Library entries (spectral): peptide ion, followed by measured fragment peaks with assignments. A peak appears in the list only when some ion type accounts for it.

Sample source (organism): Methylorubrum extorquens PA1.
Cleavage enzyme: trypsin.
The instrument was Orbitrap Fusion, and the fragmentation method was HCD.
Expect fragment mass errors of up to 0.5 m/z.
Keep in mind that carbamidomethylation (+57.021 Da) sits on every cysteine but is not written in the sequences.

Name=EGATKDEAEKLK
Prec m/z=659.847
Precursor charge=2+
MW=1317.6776
Mass, RelativeIntensity, Ion
129.1, 20, y1-H2O
242.2, 6, y2-H2O
260.2, 9, y2
517.3, 6, y4
566.8, 16, y10^2
595.6, 11, y11^2
602.4, 7, b6
651.0, 100, prec-H2O^2
717.5, 6, y6
832.4, 9, y7
END
Confidence in the match: confident

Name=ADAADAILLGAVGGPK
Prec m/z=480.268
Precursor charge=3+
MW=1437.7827
Mass, RelativeIntensity, Ion
187.0, 9, b2
226.1, 5, y2-H2O
244.2, 12, y2
258.0, 16, b3 or b6^2
301.2, 11, y3
329.1, 9, b4
358.2, 18, y4
426.2, 8, b5-H2O
444.1, 8, b5
457.3, 11, y5
458.4, 5, y5 13C
497.3, 4, b6-H2O
515.3, 14, b6
528.2, 12, y6
585.4, 100, y7
586.4, 23, y7 13C
628.3, 17, b7
629.4, 4, b7 13C
698.5, 34, y8
699.6, 13, y8 13C
741.5, 4, b8
811.6, 14, y9
812.6, 5, y9 13C
END
Confidence in the match: confident

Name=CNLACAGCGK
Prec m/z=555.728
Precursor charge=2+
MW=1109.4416
Mass, RelativeIntensity, Ion
129.1, 19, y1-H2O
133.2, 45, a1
147.1, 8, y1
204.2, 23, y2
257.1, 11, b2-H2O
258.0, 31, b2-NH3
275.0, 92, b2
360.2, 27, a3
364.1, 16, y3
371.2, 26, b3-NH3
388.0, 55, b3
421.2, 42, y4
459.3, 12, b4
475.8, 23, y9^2
492.2, 47, y5
547.1, 49, prec-H2O^2
652.3, 100, y6
653.2, 25, y6 13C
723.4, 95, y7
724.4, 29, y7 13C
836.5, 47, y8
END
Confidence in the match: confident